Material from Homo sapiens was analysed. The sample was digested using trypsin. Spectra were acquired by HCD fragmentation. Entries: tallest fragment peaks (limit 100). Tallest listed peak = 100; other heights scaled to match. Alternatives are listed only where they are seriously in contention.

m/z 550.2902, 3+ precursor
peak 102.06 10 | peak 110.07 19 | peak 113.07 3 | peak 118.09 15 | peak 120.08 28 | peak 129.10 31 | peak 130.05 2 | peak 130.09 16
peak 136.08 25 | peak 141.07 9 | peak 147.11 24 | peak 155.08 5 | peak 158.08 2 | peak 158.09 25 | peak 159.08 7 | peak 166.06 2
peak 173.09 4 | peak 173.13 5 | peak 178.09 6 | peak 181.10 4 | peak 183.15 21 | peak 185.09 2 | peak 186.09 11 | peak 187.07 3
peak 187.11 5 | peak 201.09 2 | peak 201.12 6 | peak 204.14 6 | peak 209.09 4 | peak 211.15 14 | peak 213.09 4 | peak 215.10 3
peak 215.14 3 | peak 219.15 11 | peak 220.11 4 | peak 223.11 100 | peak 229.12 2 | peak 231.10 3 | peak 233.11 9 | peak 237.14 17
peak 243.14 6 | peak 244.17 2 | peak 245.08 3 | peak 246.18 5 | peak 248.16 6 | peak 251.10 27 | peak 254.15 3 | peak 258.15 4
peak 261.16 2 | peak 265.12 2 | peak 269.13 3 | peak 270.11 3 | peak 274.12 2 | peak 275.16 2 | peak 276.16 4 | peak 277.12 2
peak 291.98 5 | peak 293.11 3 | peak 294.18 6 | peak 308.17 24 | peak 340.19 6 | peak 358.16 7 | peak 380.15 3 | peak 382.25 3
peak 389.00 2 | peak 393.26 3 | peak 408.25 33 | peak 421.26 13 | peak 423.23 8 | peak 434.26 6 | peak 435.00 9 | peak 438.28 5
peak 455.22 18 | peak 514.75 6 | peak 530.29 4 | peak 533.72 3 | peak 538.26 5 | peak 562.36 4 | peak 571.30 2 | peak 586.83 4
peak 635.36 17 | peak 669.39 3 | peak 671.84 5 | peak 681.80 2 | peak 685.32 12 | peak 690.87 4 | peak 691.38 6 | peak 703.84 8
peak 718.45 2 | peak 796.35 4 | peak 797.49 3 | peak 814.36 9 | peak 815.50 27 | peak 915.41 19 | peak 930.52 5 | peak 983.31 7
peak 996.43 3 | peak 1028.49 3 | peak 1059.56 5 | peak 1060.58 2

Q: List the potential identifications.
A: SYEPLEDPGVKSVTK
Estimated confidence: 0.99

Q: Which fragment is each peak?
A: y1 at 147.11 | y2 at 248.16 | y4 at 434.26 | y5 at 562.36 | y7 at 718.45 | y8 at 815.50 | y8 2+ at 408.25 | y9 at 930.52 | y10 at 1059.56 | y10 2+ at 530.29 | y11 2+ at 586.83 | y12 2+ at 635.36 | b2 at 251.10 | b3 at 380.15 | y1-H2O at 129.10 | y1-NH3 at 130.09 | y8-H2O at 797.49 | y13-H2O 2+ at 690.87 | a2 at 223.11 | internal-PGV at 254.15 | internal-DPG at 270.11 | internal-EPL at 340.19 | internal-LED at 358.16 | internal-PGVK at 382.25 | internal-PLED at 455.22 | imm(E) at 102.06 | imm(Y) at 136.08 | y13-H2O 2+ isotope at 691.38

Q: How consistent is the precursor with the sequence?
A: The computed m/z is 550.2858; the error is therefore +8.0 ppm.

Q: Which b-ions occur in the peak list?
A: b2 and b3.